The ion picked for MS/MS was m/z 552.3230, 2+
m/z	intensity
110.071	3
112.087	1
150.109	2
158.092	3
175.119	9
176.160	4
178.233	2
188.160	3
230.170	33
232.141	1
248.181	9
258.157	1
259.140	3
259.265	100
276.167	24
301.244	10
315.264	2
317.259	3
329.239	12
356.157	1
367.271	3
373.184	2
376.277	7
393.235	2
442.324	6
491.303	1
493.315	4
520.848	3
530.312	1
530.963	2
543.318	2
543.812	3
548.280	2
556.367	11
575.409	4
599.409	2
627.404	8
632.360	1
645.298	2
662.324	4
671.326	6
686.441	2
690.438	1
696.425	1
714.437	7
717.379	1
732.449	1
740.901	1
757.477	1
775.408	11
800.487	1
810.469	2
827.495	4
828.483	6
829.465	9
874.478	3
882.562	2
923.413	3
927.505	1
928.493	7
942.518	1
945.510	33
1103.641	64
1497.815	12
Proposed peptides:
#1 [TMT6plex]-VINASNTR (almost certain, 99%)
PTMs: a TMT 6/10/11-plex tag on the N-terminus | Precursor mass error: +1.5 ppm | Explained intensity: 49% | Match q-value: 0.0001 | From protein: Laccase (cotA, P07788) | Taxon: Bacillus subtilis | Order not shown by the fragments: none
Peak labels:
110.071	3	?
112.087	1	Imm-R-NH3
150.109	2	?
158.092	3	y1-NH3
175.119	9	y1
176.160	4	?
178.233	2	?
188.160	3	?
230.170	33	whole tag
232.141	1	?
248.181	9	?
258.157	1	y2-H2O
259.140	3	y2-NH3
259.265	100	?
276.167	24	y2
301.244	10	a1
315.264	2	?
317.259	3	?
329.239	12	b1
356.157	1	?
367.271	3	?
373.184	2	y3-NH3
376.277	7	?
393.235	2	?
442.324	6	b2
491.303	1	?
493.315	4	?
520.848	3	?
530.312	1	?
530.963	2	?
543.318	2	prec-H2O²⁺
543.812	3	prec-NH3²⁺
548.280	2	y5
556.367	11	b3
575.409	4	?
599.409	2	a4
627.404	8	b4
632.360	1	?
645.298	2	y6-NH3
662.324	4	y6
671.326	6	?
686.441	2	a5
690.438	1	?
696.425	1	b5-H2O
714.437	7	b5
717.379	1	?
732.449	1	?
740.901	1	?
757.477	1	?
775.408	11	y7
800.487	1	a6
810.469	2	b6-H2O
827.495	4	?
828.483	6	b6
829.465	9	?
874.478	3	?
882.562	2	?
923.413	3	?
927.505	1	?
928.493	7	?
942.518	1	?
945.510	33	?
1103.641	64	prec
1497.815	12	?

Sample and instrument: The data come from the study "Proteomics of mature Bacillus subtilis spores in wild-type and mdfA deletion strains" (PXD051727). The analysed material came from Bacillus subtilis PY79. Sample conditions: strain: PY79; material: mature spores; extract: high pH reversed-phase peptide fraction; fraction: 5. Protein digestion was performed with trypsin. Acquisition instrument: Orbitrap Fusion.